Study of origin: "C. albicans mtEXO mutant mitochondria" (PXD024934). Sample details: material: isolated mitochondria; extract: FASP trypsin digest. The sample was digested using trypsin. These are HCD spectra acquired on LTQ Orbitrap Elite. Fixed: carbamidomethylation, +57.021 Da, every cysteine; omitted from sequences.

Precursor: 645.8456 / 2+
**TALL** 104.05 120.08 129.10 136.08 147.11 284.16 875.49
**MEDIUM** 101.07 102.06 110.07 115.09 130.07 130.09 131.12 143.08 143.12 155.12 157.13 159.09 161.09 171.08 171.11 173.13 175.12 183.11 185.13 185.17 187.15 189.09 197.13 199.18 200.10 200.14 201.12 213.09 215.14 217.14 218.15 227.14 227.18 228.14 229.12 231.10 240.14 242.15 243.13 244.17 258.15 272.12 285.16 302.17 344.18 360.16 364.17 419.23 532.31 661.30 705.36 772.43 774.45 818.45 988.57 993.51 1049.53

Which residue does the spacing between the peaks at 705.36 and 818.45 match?
The interval measures 113.09 and matches leucine or isoleucine (L/I), residue mass 113.08.

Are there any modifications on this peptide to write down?
None.

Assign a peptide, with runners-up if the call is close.
LDMIIDLIGCK
ID confidence: secure

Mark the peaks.
  147.11 y1
  364.17 y3
  705.36 y6
  818.45 y7
  229.12 b2
  360.16 b3
  129.10 y1-H2O
  130.09 y1-NH3
  344.18 y6-H2O++
  201.12 a2
  104.05 imm. M
Probably co-isolated: TSLITEILNSAK, 2+, precursor 645.38. Ions: b2 189.09, y2 218.15, b3 302.17, y4 419.23, y5 532.31, y8 875.49, y9 988.57